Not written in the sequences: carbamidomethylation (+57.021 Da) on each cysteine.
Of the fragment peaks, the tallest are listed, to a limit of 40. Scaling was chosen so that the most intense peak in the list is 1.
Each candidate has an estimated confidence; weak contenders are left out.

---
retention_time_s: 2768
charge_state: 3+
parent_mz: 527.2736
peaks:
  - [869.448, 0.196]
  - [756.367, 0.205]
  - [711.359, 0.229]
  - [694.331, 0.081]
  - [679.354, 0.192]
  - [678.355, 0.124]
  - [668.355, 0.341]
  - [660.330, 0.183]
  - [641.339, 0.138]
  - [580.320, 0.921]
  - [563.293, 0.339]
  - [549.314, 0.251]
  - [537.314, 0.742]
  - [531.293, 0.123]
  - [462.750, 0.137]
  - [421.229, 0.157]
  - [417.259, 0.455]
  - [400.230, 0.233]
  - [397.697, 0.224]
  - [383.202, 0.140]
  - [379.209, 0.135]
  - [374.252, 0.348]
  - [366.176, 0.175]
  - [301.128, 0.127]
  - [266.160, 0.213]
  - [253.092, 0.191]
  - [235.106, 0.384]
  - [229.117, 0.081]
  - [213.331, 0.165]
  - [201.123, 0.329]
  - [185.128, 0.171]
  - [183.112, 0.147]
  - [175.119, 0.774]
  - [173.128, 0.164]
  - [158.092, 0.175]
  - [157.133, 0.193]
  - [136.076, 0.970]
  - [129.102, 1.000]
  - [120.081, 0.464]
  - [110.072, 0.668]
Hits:
* FIRM(ox)FIRM(ox)FMR (60%)
* FIRM(ox)FIRMFM(ox)R (35%)
Same sequence; the site is what is uncertain.
From protein: Uncharacterized protein (DPMN_024452, A0A9D4LNX6)
Annotated peaks, assuming the first: 175.119 is y1+, 756.367 is y5+, 869.448 is y6+, 660.330 is y9++, 417.259 is b3+, 711.359 is b5+, 158.092 is y1-NH3+, 400.230 is b3-NH3+, 694.331 is b5-NH3+, 120.081 is immonium F

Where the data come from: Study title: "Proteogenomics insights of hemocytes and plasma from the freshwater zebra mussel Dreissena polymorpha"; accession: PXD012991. Species sampled: Dreissena polymorpha. Digested with trypsin. Instrument: Q Exactive.